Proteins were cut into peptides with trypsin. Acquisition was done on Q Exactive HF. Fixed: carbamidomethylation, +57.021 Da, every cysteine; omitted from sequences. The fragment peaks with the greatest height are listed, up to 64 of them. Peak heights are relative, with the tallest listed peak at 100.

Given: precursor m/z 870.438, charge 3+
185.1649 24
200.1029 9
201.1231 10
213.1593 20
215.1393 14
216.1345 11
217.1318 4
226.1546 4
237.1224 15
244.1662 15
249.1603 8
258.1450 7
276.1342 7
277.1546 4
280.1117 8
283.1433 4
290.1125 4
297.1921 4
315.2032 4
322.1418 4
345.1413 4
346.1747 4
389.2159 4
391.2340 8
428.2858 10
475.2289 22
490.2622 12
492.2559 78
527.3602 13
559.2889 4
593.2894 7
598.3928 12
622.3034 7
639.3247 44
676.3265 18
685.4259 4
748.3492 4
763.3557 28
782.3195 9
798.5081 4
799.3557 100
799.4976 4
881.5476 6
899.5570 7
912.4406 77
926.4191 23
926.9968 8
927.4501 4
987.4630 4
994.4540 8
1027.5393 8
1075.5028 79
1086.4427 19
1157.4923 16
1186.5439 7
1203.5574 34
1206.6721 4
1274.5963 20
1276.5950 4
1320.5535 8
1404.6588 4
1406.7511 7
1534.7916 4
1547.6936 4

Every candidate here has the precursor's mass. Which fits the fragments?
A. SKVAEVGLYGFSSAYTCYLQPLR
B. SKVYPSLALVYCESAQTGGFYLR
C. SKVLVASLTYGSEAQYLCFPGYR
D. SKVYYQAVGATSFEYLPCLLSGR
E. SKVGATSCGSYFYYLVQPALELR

The answer is C, SKVLVASLTYGSEAQYLCFPGYR. Matched b and y fragment ions: 3 for A, 2 for B, 18 for C, 2 for D and 2 for E.

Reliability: 0.99
Explained peaks: 200.1029 [internal AQ], 201.1231 [internal SL], 215.1393 [internal LT], 216.1345 [b2], 249.1603 [internal YL-CO], 258.1450 [internal VAS], 277.1546 [internal YL], 297.1921 [b3-H2O], 315.2032 [b3], 322.1418 [internal TYG], 345.1413 [internal GSEA], 428.2858 [b4], 475.2289 [y4-NH3], 492.2559 [y4], 527.3602 [b5], 598.3928 [b6], 622.3034 [y5-NH3], 639.3247 [y5], 685.4259 [b7], 798.5081 [b8], 799.3557 [y6], 881.5476 [b9-H2O], 899.5570 [b9], 912.4406 [y7], 1075.5028 [y8], 1186.5439 [y9-NH3], 1203.5574 [y9], 1206.6721 [b12], 1274.5963 [y10], 1406.7511 [b14], 1547.6936 [y13]
Another precursor seems to contribute: VIYADGEYTMFYACYSGETNQK (3+, m/z 870.71): 213.1593 [b2], 389.2159 [y3], 490.2622 [y4], 676.3265 [y6], 748.3492 [b7], 763.3557 [y7], 926.4191 [y8], 1157.4923 [y10], 1320.5535 [y11]